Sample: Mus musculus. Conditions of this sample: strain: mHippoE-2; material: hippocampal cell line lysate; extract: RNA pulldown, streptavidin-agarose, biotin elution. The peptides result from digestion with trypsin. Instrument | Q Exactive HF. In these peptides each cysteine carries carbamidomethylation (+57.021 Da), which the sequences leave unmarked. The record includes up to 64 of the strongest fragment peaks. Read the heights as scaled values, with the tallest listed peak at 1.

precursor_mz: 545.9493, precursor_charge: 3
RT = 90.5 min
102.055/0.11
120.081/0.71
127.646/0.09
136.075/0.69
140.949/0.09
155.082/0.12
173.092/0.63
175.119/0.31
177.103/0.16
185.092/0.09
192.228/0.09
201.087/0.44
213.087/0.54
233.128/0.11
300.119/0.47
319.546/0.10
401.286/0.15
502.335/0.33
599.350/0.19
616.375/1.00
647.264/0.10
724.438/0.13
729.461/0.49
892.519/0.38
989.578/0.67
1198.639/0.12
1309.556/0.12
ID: AESPDFPYLNTLLR
Estimated confidence: very high
Molecular formula: C75H114N18O23
Calculated monoisotopic mass: 1634.8304 Da
Error: -2.7 ppm
Explained intensity: 86%
Bonds covered: 8 of 13
Neutral mass: 1634.826 Da
Fragment matches: immonium E = 102.055, immonium F = 120.081, immonium Y = 136.075, a2 = 173.092, y1 = 175.119, internal SP = 185.092, b2 = 201.087, internal PD = 213.087, internal SPD = 300.119, y3 = 401.286, y4 = 502.335, y5-17 = 599.350, y5 = 616.375, b6 = 647.264, y6 = 729.461, y7 = 892.519, y8 = 989.578